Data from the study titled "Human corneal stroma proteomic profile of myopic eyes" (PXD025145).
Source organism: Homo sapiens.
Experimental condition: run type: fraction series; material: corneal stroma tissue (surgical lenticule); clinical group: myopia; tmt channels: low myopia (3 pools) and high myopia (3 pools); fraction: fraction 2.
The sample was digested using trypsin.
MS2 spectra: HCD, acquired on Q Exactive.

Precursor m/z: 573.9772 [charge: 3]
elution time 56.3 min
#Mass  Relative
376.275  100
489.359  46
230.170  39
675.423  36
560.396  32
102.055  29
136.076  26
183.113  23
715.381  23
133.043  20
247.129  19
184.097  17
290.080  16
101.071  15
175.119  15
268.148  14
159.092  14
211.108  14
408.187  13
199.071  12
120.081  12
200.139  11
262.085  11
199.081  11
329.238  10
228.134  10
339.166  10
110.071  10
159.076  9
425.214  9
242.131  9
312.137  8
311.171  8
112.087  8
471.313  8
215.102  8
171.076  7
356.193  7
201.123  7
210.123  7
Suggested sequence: QVQSLTC(cam)EVDALK(tmt) (99%)
Mods: carbamidomethylation on C7 and a TMT 6/10/11-plex tag on K13
Calculated monoisotopic mass: 1718.9076 Da
Explained intensity: 64%
Backbone bonds with an ion: 6 of 12
Taxon: Homo sapiens
Neutral mass: 1718.910 Da
Peak annotations:
| m/z | ion |
|---|---|
| 101.071 | a1 |
| 102.055 | immonium E |
| 133.043 | immonium C(cam) |
| 183.113 | internal SL-H2O |
| 200.139 | a2 |
| 201.123 | internal SL |
| 210.123 | b2-H2O |
| 211.108 | b2-NH3 |
| 215.102 | internal VD |
| 228.134 | b2 |
| 230.170 | cleaved tag |
| 262.085 | internal TC(cam) |
| 290.080 | internal C(cam)E |
| 339.166 | b3-NH3 |
| 356.193 | b3 |
| 376.275 | y1 |
| 425.214 | b4-H2O |
| 489.359 | y2 |
| 560.396 | y3 |
| 675.423 | y4 |